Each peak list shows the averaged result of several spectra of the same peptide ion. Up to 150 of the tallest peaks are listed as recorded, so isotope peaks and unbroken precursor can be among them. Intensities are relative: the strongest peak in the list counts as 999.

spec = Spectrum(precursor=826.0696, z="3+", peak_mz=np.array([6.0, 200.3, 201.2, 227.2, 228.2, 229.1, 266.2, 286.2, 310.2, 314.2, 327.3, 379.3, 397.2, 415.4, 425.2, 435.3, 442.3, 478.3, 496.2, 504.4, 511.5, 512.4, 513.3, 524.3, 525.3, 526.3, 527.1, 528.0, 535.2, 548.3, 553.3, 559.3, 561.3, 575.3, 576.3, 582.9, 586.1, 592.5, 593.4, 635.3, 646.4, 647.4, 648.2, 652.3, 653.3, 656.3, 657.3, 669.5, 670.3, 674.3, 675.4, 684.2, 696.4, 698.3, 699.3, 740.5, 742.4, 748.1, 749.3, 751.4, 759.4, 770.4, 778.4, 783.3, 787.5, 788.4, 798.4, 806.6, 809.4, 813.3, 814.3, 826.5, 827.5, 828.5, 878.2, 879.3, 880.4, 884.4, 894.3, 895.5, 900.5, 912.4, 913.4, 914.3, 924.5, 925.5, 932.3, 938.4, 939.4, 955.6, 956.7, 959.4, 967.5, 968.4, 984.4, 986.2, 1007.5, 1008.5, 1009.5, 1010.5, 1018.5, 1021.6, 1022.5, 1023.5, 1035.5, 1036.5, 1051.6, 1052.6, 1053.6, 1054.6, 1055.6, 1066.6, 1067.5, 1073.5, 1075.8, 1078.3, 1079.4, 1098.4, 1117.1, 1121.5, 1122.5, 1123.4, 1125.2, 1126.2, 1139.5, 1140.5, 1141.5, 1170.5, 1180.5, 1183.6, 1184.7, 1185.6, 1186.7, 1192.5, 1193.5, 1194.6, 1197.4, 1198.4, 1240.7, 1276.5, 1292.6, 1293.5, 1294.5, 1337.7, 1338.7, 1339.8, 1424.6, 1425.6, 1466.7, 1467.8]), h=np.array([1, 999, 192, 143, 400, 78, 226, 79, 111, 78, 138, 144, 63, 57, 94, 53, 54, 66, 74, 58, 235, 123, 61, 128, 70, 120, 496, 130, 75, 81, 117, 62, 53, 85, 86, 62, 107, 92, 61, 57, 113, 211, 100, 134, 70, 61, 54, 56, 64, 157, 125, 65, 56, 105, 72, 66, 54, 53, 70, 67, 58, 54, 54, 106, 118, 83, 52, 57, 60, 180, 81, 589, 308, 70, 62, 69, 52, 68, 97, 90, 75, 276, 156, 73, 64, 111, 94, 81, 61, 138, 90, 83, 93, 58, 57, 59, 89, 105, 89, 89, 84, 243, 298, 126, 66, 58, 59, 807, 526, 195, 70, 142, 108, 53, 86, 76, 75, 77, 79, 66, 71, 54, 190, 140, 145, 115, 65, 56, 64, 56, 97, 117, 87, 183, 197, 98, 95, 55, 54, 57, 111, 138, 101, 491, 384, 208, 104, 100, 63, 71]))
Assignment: NIVDGN[Deamidated]HQMEPGMPESFNVLL[Label:13C(6)]K (prob. 98%)
PTMs: deamidation on N6 and a heavy SILAC label on L21; Backbone bonds with an ion: 14 of 21; Protein match: DNA-directed RNA polymerase subunit beta (rpoB, P0A8V2); Order taken from the database: N1-I2, G5-N6, E15-V19, L21-K22
Fragment assignments: 200.3: a2; 228.2: b2; 266.2: y2; 327.3: b3; 379.3: y3; 425.2: b4-NH3; 442.3: b4; 527.1: y9(2+); 592.5: y5 or y10(2+); 647.4: b12(2+); 669.5: y12(2+); 751.4: b7; 879.3: b8; 932.3: y16(2+); 955.6: y8; 956.7: y8 isotope; 1010.5: b9; 1052.6: y9; 1053.6: y9 isotope; 1066.6: y19-H2O(2+); 1075.8: y19(2+); 1121.5: b10-H2O; 1122.5: b10-NH3; 1123.4: b10-NH3 isotope; 1125.2: y20(2+); 1139.5: b10; 1140.5: b10 isotope; 1183.6: y10; 1240.7: y11; 1276.5: b12-NH3; 1293.5: b12; 1294.5: b12 isotope; 1337.7: y12; 1338.7: y12 isotope; 1424.6: b13; 1425.6: b13 isotope; 1466.7: y13; 1467.8: y13 isotope

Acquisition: organism=Escherichia coli. The fragmentation method was HCD. Expect fragment mass errors of up to 0.5 m/z.